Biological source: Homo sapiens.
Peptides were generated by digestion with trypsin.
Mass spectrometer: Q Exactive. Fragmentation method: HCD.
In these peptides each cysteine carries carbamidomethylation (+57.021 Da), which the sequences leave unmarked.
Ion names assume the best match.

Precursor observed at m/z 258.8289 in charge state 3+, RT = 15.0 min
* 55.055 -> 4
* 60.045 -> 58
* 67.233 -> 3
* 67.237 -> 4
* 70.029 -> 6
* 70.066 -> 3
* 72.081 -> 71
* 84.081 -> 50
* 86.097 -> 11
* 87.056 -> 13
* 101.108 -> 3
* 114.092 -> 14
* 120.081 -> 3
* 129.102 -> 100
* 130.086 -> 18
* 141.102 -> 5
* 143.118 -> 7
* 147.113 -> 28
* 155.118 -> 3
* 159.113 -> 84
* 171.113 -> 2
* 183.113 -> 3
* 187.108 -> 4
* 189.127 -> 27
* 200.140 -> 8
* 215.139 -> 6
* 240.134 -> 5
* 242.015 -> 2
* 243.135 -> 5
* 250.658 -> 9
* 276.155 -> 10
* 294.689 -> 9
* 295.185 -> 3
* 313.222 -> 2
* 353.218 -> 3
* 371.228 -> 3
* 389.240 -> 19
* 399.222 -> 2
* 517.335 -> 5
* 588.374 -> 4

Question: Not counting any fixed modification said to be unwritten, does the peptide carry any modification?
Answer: No, none.

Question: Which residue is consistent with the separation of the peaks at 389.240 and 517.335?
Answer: That is a gap of 128.095, so it matches lysine (K) (residue mass 128.095).

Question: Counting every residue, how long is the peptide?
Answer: 7 residues long.

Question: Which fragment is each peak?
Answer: 147.113 y1+ +K, 276.155 y2+ +E, 389.240 y3+ +L, 517.335 y4+ +K, 588.374 y5+ +A, 294.689 y5++, 187.108 b2+ +SV, 129.102 y1-H2O+, 130.086 y1-NH3+, 371.228 y3-H2O+, 250.658 y4-NH3++, 240.134 b3-H2O+, 60.045 a1+, 159.113 a2+, 143.118 VA-CO internal, 171.113 VA internal, 200.140 AK internal, 215.139 LE-CO internal, 243.135 LE internal, 313.222 AKL internal, 72.081 imm(V), 84.081 imm(K-NH3), 86.097 imm(L/I), 101.108 imm(K)

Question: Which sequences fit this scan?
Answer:
#1 SVAKLEK (prob. 99%)

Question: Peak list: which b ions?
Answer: b2.

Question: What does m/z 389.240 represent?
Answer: m/z 389.240 is identified as y3+, representing the last 3 residues (LEK), charge 1+.